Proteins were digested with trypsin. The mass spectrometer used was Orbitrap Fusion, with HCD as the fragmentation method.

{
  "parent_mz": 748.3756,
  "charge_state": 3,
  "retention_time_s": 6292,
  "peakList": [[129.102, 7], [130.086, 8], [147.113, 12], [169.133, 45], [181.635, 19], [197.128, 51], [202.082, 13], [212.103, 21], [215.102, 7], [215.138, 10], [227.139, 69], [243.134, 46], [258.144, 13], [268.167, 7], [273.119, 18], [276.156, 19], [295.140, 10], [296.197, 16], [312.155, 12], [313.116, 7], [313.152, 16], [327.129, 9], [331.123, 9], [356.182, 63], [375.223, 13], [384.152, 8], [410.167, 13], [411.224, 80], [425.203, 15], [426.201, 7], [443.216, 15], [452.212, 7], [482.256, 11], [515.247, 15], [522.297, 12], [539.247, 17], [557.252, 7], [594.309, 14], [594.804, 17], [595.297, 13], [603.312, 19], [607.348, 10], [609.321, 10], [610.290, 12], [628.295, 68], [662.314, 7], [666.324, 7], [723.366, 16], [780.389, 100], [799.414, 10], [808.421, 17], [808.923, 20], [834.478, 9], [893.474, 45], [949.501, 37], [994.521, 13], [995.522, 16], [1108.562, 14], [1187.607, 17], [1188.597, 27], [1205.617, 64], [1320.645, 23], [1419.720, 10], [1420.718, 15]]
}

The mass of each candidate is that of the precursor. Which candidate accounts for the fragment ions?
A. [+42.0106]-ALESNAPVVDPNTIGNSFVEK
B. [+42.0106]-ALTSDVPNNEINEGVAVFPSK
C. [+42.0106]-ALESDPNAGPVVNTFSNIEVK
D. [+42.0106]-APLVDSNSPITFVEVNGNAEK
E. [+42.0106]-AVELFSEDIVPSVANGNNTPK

Final answer: A, [+42.0106]-ALESNAPVVDPNTIGNSFVEK. The b and y ion matches total 20 for A, 2 for B, 5 for C, 2 for D and 1 for E.

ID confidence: 99%
Peak labels: 129.102 [y1-H2O], 130.086 [y1-NH3], 147.113 [y1], 169.133 [int. PV-CO], 197.128 [int. PV], 202.082 [int. SN], 212.103 [int. PN], 215.102 [int. VD], 215.138 [int. TI], 227.139 [b2], 243.134 [int. LE], 258.144 [y2-H2O], 268.167 [int. APV], 273.119 [int. SNA], 276.156 [y2], 295.140 [int. PNT-H2O], 296.197 [int. PVV], 312.155 [int. VDP], 313.116 [int. ESN-H2O], 313.152 [int. PNT], 327.129 [int. DPN], 331.123 [int. ESN], 356.182 [b3], 375.223 [y3], 411.224 [int. PVVD], 425.203 [b4-H2O], 426.201 [int. VDPN], 443.216 [b4], 522.297 [y4], 539.247 [b5-H2O], 557.252 [b5], 594.309 [y11-H2O 2+], 594.804 [y11-NH3 2+], 603.312 [y11 2+], 609.321 [y5], 628.295 [b6], 723.366 [y6], 780.389 [y7], 799.414 [y15-H2O 2+], 808.421 [y15 2+], 808.923 [y15 2+ M+1], 893.474 [y8], 994.521 [y9], 1108.562 [y10], 1187.607 [y11-H2O], 1188.597 [y11-NH3], 1205.617 [y11], 1320.645 [y12], 1419.720 [y13], 1420.718 [y13 M+1]